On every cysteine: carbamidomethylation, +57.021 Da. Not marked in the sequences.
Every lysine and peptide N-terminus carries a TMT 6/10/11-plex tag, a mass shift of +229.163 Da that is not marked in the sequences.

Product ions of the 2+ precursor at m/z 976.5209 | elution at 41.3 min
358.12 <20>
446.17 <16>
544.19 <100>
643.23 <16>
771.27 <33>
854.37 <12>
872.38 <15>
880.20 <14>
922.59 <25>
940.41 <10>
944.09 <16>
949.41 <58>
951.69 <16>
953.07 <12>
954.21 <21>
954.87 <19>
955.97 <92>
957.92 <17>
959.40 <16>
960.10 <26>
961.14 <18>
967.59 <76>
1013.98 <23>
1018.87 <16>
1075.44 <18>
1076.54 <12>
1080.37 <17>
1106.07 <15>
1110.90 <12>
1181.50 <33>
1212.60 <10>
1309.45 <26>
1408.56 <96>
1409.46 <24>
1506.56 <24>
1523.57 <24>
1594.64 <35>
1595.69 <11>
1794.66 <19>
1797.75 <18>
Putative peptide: QADVQTLSSAFEAVTR
How sure: 99%
Explained intensity: 56%
Protein match: Membrane-associated phosphatidylinositol transfer protein 1 (PITPNM1, O00562)
Residues: 450-465
Observed mass: 1951.027 Da
Residues the ladder does not order: L7-S8, S9-E12, A13-R16
Assigned peaks:
358.12 <20> b1+
446.17 <16> y4+
544.19 <100> b3+
643.23 <16> b4+
771.27 <33> b5+
854.37 <12> b6-H2O+
872.38 <15> b6+
880.20 <14> y8+
922.59 <25> n/a
940.41 <10> n/a
944.09 <16> n/a
949.41 <58> n/a
951.69 <16> n/a
953.07 <12> n/a
954.21 <21> n/a
954.87 <19> n/a
955.97 <92> n/a
957.92 <17> n/a
959.40 <16> n/a
960.10 <26> n/a
961.14 <18> n/a
967.59 <76> precursor-H2O++
1013.98 <23> n/a
1018.87 <16> n/a
1075.44 <18> n/a
1076.54 <12> n/a
1080.37 <17> y10+
1106.07 <15> n/a
1110.90 <12> n/a
1181.50 <33> y11+
1212.60 <10> b10-H2O+
1309.45 <26> y12+
1408.56 <96> y13+
1409.46 <24> y13+ isotope
1506.56 <24> b12+ or y14-NH3+
1523.57 <24> y14+
1594.64 <35> y15+
1595.69 <11> y15+ isotope
1794.66 <19> n/a
1797.75 <18> n/a

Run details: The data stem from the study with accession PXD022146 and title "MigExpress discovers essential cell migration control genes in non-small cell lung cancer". This sample is of Homo sapiens origin. Proteomes of 54 non-small cell lung cancer cell lines, classed by measured migration speed, were profiled to find genes whose expression differs between fast- and slow-migrating cells. Cell lines were multiplexed with TMT10plex together with a pooled reference, and each plex was fractionated before LC-MS. Recorded for this sample: material: cultured cells (cell lysate); medium: RPMI with 10% FBS. Digested with trypsin. Fragmentation was carried out by CID, with Orbitrap Fusion Lumos as the instrument. Fragment masses are of low resolution, good to about 0.5 m/z.